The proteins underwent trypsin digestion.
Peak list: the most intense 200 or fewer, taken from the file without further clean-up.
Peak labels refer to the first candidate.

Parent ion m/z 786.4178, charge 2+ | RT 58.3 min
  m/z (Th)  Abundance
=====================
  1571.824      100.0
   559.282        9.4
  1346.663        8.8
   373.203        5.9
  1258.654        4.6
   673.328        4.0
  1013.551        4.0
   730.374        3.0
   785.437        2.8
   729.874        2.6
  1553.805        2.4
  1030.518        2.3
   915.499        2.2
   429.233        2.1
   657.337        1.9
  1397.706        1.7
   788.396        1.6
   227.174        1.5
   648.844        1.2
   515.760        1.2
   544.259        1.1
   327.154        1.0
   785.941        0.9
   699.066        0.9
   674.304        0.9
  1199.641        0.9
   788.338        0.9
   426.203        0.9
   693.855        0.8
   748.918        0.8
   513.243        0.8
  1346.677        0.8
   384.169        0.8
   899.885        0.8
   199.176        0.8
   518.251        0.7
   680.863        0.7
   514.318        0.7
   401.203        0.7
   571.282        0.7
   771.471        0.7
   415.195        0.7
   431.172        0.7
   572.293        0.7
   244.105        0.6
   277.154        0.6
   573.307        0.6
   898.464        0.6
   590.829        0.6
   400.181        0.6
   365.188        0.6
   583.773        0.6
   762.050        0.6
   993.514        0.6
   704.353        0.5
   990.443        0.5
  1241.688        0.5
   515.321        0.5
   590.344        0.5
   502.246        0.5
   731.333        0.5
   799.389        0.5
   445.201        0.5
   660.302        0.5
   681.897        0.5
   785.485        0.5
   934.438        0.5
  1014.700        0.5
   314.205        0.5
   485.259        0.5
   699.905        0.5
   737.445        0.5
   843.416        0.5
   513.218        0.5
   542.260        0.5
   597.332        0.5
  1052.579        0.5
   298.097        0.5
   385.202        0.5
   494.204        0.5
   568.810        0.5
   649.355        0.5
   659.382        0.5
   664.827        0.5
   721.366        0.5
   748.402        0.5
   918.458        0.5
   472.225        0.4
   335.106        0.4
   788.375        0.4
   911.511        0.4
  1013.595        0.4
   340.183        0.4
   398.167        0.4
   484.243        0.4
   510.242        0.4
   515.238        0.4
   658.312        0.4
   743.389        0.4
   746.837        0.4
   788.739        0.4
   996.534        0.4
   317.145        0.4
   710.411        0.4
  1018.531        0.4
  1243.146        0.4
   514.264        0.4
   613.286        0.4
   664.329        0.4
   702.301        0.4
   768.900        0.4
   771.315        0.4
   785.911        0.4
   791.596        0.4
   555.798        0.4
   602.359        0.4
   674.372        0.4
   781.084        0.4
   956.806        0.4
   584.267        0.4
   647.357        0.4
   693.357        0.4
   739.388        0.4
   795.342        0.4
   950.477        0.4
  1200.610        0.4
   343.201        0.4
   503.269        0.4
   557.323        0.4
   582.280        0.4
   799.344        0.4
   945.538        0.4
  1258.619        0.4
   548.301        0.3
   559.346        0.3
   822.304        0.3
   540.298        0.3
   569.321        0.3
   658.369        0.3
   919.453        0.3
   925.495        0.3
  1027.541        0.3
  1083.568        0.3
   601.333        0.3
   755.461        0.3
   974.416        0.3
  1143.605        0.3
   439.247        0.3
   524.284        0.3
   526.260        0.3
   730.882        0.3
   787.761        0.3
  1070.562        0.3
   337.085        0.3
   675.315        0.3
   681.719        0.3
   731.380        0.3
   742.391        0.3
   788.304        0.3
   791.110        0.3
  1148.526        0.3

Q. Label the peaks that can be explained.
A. 199.18: a2 | 227.17: b2 | 314.21: b3 | 373.20: y3 | 385.20: y6-H2O++ | 415.20: internal LDW | 429.23: b4 | 431.17: internal SDLD | 515.76: y8++ | 542.26: y4-NH3 | 559.28: y4 | 572.29: y9++ | 648.84: b11++ | 657.34: b6 | 664.33: y11-H2O++ | 664.83: y11-NH3++ | 673.33: y11++ | 674.30: y5 | 704.35: b12-H2O++ | 721.37: y12-NH3++ | 729.87: y12++ | 730.37: y12++ iso1 | 730.88: y12++ iso2 | 731.38: y12++ iso3 | 898.46: y7-NH3 | 915.50: y7 | 996.53: b9-NH3 | 1013.55: b9 | 1030.52: y8 | 1143.61: y9 | 1199.64: b10 | 1258.65: y10 | 1571.82: prec

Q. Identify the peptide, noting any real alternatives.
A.
- LLSDLDKLDWPEK | 99%

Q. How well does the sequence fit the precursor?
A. A theoretical m/z of 786.4194 puts the error at -2.1 ppm.

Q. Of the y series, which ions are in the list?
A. y3, y4, y5, y7, y8, y9, y10, y11 and y12.